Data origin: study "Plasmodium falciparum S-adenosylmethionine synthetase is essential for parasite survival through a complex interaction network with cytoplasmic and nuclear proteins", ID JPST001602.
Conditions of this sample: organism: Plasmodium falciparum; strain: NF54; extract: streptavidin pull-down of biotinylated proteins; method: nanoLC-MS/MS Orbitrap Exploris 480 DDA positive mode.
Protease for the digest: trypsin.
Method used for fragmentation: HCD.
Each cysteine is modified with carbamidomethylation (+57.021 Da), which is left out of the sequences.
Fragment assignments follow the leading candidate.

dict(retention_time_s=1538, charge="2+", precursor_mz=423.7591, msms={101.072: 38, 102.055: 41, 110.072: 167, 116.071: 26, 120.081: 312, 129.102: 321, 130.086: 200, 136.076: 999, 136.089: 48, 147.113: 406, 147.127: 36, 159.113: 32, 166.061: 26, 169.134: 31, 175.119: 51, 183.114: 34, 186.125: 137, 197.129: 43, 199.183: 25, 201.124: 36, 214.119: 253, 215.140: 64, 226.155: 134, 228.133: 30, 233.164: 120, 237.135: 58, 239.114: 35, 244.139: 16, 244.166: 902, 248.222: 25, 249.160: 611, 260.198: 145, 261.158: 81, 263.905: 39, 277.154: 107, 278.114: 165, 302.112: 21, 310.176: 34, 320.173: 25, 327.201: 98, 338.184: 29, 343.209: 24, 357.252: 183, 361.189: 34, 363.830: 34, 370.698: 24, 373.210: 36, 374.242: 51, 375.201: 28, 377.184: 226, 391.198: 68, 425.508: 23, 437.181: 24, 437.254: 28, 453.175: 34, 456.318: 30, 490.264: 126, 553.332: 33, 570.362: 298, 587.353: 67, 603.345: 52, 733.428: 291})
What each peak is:
m/z 129.10: y1-18
m/z 130.09: y1-17
m/z 136.08: imm. Y
m/z 147.11: y1
m/z 186.13: int. NV-28
m/z 214.12: int. NV
m/z 226.16: y2-18
m/z 244.17: y2
m/z 249.16: a2
m/z 277.15: b2
m/z 278.11: int. YN
m/z 327.20: int. NVL
m/z 357.25: y3
m/z 377.18: int. YNV
m/z 391.20: b3
m/z 456.32: y4
m/z 490.26: b4
m/z 553.33: y5-17
m/z 570.36: y5
m/z 603.35: b5
m/z 733.43: y6
Best match: LYNVLPK
ID confidence: very high
Modified residues: none
Molecular formula: C41H67N9O10
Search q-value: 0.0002
Precursor neutral mass: 845.504 Da
Order taken from the database: none